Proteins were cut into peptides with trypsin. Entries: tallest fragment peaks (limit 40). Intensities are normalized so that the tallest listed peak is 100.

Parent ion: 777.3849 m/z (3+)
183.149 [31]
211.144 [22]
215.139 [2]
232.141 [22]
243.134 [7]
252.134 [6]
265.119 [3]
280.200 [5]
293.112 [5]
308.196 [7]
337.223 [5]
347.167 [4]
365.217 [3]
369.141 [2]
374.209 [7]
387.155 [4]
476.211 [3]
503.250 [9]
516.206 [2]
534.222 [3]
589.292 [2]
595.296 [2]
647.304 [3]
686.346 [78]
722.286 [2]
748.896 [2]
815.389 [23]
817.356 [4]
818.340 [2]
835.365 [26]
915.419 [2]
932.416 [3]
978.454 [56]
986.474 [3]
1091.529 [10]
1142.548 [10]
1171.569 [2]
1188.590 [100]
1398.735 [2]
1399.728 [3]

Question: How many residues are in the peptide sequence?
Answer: 20 amino acid residues.

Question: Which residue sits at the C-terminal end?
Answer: Arginine (R)

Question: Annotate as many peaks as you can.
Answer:
mz,ion
183.149,int(PI-CO)
211.144,int(PI)
215.139,a2
232.141,y2
243.134,b2
252.134,int(GPP)
265.119,int(YE-CO)
293.112,int(YE)
308.196,int(PPI)
347.167,y3
365.217,int(GPPI)
374.209,int(PLY)
476.211,y4
503.250,int(PLYE)
534.222,int(EEQF)
589.292,y5
647.304,b5
686.346,y6
815.389,y7
817.356,b7-H2O
818.340,b7-NH3
835.365,b7
932.416,b8
978.454,y8
1091.529,y9
1142.548,b10
1171.569,y10-NH3
1188.590,y10
1398.735,y12
1399.728,y12 isotope

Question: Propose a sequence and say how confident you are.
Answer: IEEQFMGPPIPLYEPLEDGR
Conf.: 99%
Competing matches: none

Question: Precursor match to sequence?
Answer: Theoretical m/z = 777.3840, thus error = +1.2 ppm.

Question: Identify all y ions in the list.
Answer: y2, y3, y4, y5, y6, y7, y8, y9, y10 and y12.

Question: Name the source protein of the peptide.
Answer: Rab GDP dissociation inhibitor (SMACR_01701, A0A8S9A132), residues 397 to 416.

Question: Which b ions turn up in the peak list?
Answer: b2, b5, b7, b8 and b10.